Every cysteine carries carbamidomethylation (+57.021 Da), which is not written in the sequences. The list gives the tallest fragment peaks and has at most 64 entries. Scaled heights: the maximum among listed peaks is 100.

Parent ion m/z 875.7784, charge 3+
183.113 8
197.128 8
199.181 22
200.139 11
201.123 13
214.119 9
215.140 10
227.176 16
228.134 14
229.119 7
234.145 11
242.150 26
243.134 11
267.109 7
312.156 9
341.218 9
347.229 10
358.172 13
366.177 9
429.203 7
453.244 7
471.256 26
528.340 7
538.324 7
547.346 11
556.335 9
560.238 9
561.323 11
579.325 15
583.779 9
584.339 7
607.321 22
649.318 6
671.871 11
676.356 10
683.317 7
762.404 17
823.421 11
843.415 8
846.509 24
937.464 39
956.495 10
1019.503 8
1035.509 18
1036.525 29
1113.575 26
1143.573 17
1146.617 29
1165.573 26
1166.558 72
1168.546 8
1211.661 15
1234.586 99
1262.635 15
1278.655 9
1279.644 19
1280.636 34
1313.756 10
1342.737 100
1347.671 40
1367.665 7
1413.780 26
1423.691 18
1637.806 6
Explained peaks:
347.229,y3 +TVK
561.323,y5 +VD
676.356,y6 +D
823.421,y7 +F
937.464,y8 +N
1036.525,y9 +V
1165.573,y10 +E
1278.655,y11 +I
843.415,b7
956.495,b8 +L
1234.586,b10 +YD
1347.671,b11 +I
1019.503,y9-NH3
Likeliest peptide: VDEELKELYDIIEVNFDVDTVK [near certain, 99%]
PTMs: none
Formula: C118H185N25O42
Theoretical neutral mass: 2624.3109 Da
Precursor error: +0.9 ppm
Matched intensity: 27%
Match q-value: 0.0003
From protein: Eukaryotic translation initiation factor 3 subunit A (RPG1, P38249)
Measured neutral mass: 2624.313 Da
Order taken from the database: V1-E7, Y9-D10, V18-D19, T20-K22

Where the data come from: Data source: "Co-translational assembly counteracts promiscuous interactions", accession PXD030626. The sample was prepared from Saccharomyces cerevisiae. Experimental condition: material: affinity pull-down eluate. Proteins were digested with trypsin. Spectra from Orbitrap Fusion Lumos. Fragment m/z values are singly charged equivalents where a charge could be assigned, and as recorded otherwise.